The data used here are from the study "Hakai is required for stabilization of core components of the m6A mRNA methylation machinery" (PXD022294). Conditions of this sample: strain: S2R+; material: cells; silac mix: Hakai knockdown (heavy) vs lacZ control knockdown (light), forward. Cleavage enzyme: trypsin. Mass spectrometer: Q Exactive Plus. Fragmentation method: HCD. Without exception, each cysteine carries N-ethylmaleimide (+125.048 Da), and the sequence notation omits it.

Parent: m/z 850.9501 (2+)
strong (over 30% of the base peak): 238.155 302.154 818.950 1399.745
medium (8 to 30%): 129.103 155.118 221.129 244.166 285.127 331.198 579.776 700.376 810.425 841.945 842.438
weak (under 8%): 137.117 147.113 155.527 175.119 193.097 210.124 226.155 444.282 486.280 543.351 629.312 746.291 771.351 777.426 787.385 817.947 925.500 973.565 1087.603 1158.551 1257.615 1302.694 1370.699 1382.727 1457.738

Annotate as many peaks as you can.
147.113 y1+ +K, 244.166 y2+ +P, 331.198 y3+ +S, 444.282 y4+ +I, 543.351 y5+ +V, 973.565 y9+, 1087.603 y10+ +N, 1302.694 y12+ +TN, 1399.745 y13+ +P, 700.376 y13++, 302.154 b2+ +[Acetyl]-MK, 1158.551 b10+, 579.776 b10++, 1257.615 b11+ +V, 629.312 b11++, 1370.699 b12+ +I, 1457.738 b13+ +S, 129.103 y1-H2O+, 226.155 y2-H2O+, 1382.727 y13-NH3+, 285.127 b2-NH3+, 841.945 prec-H2O++, 842.438 prec-NH3++

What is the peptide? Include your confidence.
[Acetyl]-MKPTNNSTLEVISPK (0.99)

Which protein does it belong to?
Inositol-3-phosphate synthase (Inos, O97477), residues 1 to 15.

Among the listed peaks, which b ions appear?
b2, b10, b11, b12 and b13.

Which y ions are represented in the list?
y1, y2, y3, y4, y5, y9, y10, y12 and y13.